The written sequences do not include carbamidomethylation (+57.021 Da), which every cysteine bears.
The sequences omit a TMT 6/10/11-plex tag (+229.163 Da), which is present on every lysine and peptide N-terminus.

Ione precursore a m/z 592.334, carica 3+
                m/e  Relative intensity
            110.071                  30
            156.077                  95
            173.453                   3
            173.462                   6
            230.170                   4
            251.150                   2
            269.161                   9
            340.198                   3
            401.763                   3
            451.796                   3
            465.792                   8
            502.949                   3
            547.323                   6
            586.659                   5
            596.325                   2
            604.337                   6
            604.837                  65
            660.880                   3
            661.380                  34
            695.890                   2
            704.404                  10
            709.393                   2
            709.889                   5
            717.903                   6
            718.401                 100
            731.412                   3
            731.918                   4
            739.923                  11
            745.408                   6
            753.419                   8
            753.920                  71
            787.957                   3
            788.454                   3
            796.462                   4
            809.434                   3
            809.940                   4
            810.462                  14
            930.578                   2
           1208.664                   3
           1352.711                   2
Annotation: 156.077: y1 | 269.161: y2 | 340.198: y3 | 401.763: b3^2 | 930.578: b4 | 465.792: b4^2 | 547.323: b5^2 | 1208.664: b6 | 604.837: b6^2 | 661.380: b7^2 | 718.401: b8^2 | 753.920: b9^2 | 810.462: b10^2 | 251.150: y2-18 | 596.325: b6-17^2 | 709.393: b8-18^2 | 709.889: b8-17^2 | 745.408: b9-17^2 | 586.659: p-17^3 | 110.071: imm(H) | 230.170: intact tag
Possible identities:
- KSQQYDLNALH: 0.99
Molecular formula: C73[13C]8H129N19[15N]2O23; Matched intensity: 85%; Bond coverage: 8 of 10; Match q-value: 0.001; Order not fixed by the main ion series: K1-Q3

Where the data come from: organism=Homo sapiens. Conditions of this sample: material: sperm from semen; clinical group: normal. Digested with trypsin. Spectra from Orbitrap Fusion, fragmentation method HCD.